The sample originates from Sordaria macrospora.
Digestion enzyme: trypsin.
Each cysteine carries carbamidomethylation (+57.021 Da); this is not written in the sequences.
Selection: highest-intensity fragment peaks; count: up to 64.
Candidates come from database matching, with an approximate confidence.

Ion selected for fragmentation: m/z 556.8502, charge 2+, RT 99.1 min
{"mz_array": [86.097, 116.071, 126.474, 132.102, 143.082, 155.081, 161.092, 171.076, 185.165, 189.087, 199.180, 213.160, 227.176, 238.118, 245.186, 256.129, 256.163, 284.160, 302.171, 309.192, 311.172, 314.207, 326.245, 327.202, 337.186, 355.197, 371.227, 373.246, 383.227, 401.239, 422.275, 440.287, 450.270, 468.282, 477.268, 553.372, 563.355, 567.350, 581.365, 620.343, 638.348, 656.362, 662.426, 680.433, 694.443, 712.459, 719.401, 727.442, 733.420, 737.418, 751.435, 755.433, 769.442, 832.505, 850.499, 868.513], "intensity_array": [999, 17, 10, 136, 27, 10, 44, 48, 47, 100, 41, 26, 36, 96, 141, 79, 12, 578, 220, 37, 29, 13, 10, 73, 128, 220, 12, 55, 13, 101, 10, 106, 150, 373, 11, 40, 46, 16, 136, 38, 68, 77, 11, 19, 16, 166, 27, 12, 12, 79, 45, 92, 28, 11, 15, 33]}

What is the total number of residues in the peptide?
11 residues long.

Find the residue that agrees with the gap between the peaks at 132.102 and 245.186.
gap=113.084; residue=leucine or isoleucine (L/I); residue mass=113.084

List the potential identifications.
1. STLVPGTVLIL, probability 0.99

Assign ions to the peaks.
86.097 L/I immonium | 132.102 y1 | 155.081 internal PG | 161.092 a2 | 171.076 b2-H2O | 185.165 internal LV-CO | 189.087 b2 | 213.160 internal LV | 227.176 y2-H2O | 238.118 internal PGT-H2O | 245.186 y2 | 256.129 internal PGT | 284.160 b3-H2O | 302.171 b3 | 314.207 internal TLV | 326.245 internal VLI | 355.197 internal VPGT | 371.227 internal GTVL | 373.246 a4 | 383.227 b4-H2O | 401.239 b4 | 468.282 internal PGTVL | 581.365 internal PGTVLI | 638.348 b7-H2O | 656.362 b7 | 694.443 y7-H2O | 712.459 y7 | 737.418 b8-H2O | 755.433 b8 | 850.499 b9-H2O | 868.513 b9